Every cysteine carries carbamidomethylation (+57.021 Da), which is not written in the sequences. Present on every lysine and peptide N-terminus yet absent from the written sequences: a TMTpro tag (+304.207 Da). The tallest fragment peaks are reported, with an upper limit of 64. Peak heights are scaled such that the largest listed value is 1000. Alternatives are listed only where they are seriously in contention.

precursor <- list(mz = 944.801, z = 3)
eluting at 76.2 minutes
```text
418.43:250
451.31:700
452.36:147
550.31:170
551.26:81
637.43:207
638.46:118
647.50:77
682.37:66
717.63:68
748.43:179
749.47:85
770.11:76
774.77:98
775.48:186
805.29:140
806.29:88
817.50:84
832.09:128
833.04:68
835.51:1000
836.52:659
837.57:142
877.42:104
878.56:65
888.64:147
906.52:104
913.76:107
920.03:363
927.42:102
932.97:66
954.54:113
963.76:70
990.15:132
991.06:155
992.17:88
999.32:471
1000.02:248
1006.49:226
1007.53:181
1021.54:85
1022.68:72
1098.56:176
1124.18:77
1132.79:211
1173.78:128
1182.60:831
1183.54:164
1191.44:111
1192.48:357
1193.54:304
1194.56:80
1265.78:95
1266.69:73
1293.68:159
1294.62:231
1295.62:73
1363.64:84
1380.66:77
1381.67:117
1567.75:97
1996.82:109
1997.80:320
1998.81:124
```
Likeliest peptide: Q[+0.9840]TDVEEWTSWDEDAPTSVK - tentative, 55%; alternatively QTDVEEWTSWDEDAPTSVK via the M+1 peak - doubtful, 35%
Deamidation and a 13C precursor both add about 1 Da.
From protein: Receptor-binding cancer antigen expressed on SiSo cells (EBAG9, O00559)
Position in protein: 54-72
Assignments (first sequence):
451.31: y1
550.31: y2
637.43: y3
835.51: y5
418.43: y5²⁺
906.52: y6
1021.54: y7
1265.78: y9
770.11: y11²⁺
913.76: y13²⁺
1294.62: b8
1381.67: b9
1567.75: b10
963.76: b13²⁺
1997.80: b14
999.32: b14²⁺
1098.56: b16²⁺
817.50: y5-H2O
1363.64: b9-H2O
682.37: b9-H2O²⁺
775.48: b10-H2O²⁺
1182.60: b18-H2O²⁺
452.36: y1+i
551.26: y2+i
836.52: y5+i
1266.69: y9+i
1295.62: b8+i
1998.81: b14+i

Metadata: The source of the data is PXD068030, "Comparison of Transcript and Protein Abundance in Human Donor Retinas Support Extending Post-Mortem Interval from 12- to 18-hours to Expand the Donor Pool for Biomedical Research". This sample is of Homo sapiens origin. Conditions of this sample: material: retina (macular punch inferior to fovea); mixed in multiplex: post-mortem interval 12 h and 18 h, 7 donors; fraction: high pH fraction 20% acetonitrile. The protease here was trypsin. Measured on Orbitrap Eclipse (CID). The fragment scans are low resolution (about ±0.5 m/z).